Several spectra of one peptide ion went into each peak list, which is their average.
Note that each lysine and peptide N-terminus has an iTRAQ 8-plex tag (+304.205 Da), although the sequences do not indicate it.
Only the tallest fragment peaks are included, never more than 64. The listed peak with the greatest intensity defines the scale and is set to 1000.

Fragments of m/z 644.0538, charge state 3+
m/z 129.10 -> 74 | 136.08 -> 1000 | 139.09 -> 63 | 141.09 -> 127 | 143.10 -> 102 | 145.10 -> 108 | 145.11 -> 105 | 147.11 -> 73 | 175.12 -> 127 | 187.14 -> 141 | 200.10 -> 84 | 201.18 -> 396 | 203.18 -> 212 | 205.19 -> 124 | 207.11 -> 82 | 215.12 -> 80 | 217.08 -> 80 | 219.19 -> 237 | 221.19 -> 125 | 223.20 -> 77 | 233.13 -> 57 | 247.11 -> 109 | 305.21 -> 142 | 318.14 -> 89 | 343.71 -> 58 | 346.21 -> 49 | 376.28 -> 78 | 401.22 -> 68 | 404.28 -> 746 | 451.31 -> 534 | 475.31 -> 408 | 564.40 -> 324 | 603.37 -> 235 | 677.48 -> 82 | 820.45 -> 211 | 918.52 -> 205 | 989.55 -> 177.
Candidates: {"VAQTDVAYTLIK": 0.99}
Elemental formula: C74[13C]14H148N20[15N]2O25 | Calculated monoisotopic mass: 1929.1396 Da | Bond coverage: 8 of 11 | Protein: Protein PLASTID TRANSCRIPTIONALLY ACTIVE 16, chloroplastic (PTAC16, Q9STF2) | Residues whose order the peaks leave open: T4-V6, Y8-T9
Annotation: y1 +K (451.31); y2 +I (564.40); y3 +L (677.48); b1 +V (404.28); b2 +A (475.31); b3 +Q (603.37); b6 +TDV (918.52); b7 +A (989.55); a1 (376.28); int. AQ (200.10); int. TD (217.08); imm. Y (136.08); intact tag (305.21)

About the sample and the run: Sampled organism(s): Arabidopsis thaliana. Tandem mass spectra were obtained by HCD.